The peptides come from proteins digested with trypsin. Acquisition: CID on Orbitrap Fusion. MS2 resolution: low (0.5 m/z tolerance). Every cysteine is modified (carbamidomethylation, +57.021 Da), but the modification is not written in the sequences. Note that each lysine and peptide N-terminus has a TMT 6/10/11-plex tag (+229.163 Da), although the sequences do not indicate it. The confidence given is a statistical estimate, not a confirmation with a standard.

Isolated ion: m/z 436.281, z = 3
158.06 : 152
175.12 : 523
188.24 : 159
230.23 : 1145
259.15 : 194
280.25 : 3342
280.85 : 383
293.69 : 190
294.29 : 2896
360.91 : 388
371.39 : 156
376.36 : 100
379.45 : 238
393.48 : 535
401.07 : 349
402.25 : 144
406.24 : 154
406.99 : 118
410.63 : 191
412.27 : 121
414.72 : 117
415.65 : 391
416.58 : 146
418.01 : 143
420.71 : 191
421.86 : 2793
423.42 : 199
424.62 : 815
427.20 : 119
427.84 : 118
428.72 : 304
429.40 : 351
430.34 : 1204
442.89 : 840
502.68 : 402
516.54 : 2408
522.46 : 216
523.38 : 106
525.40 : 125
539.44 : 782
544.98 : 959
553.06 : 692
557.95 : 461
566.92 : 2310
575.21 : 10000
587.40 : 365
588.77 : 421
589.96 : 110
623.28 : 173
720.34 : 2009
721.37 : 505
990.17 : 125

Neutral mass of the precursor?
The m/z less the proton mass (1.00728), all multiplied by 3, is 1305.821 Da.

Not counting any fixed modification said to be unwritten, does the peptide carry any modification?
No, none.

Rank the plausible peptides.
{"KPTVFTR": 0.99}

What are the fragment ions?
175.12 = y1, 294.29 = b1²⁺, 360.91 = y6²⁺, 393.48 = b3²⁺, 430.34 = p-H2O³⁺, 442.89 = b4²⁺, 516.54 = b5²⁺, 522.46 = y4, 557.95 = b6-H2O²⁺, 566.92 = b6²⁺, 587.40 = b1, 720.34 = y6, 721.37 = y6+i

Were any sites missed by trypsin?
None were missed.

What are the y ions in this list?
y1, y4 and y6.

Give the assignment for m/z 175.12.
m/z 175.12 represents y1, namely the last residue (R), charge 1+.